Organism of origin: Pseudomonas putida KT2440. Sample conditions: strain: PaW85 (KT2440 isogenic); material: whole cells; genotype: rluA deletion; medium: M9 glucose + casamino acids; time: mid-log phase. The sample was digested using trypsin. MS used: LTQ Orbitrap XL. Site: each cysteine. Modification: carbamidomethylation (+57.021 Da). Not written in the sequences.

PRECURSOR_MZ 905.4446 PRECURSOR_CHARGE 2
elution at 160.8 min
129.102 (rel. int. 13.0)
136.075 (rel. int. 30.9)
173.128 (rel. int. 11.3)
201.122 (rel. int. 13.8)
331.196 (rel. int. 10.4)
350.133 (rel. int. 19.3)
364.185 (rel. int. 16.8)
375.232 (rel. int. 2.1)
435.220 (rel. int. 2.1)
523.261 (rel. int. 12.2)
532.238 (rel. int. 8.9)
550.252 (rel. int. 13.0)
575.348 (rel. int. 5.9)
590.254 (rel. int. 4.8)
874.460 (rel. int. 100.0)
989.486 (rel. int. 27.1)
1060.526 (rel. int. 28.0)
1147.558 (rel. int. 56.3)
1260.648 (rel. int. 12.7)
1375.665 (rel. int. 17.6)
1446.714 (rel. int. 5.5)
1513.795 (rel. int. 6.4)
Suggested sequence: SLYADLSADPSDSISLR
Match confidence: 0.85
Alternatives: SLYADLSADPSDTVSLR (confidence 0.05)
The evidence is split between these peptides.
Precursor mass error: -2.5 ppm | Share of listed intensity explained: 89% | Backbone bonds with an ion: 10 of 16 | Precursor neutral mass: 1808.875 Da | Residues whose order the peaks leave open: S1-L2, P10-D12, S13-I14, S15-R17
Peak identities (first sequence): 136.075 (Y immonium) | 173.128 (a2) | 201.122 (b2) | 350.133 (int YAD) | 364.185 (b3) | 375.232 (y3) | 435.220 (b4) | 532.238 (b5-H2O) | 550.252 (b5) | 575.348 (y5) | 874.460 (y8) | 989.486 (y9) | 1060.526 (y10) | 1147.558 (y11) | 1260.648 (y12) | 1375.665 (y13) | 1446.714 (y14)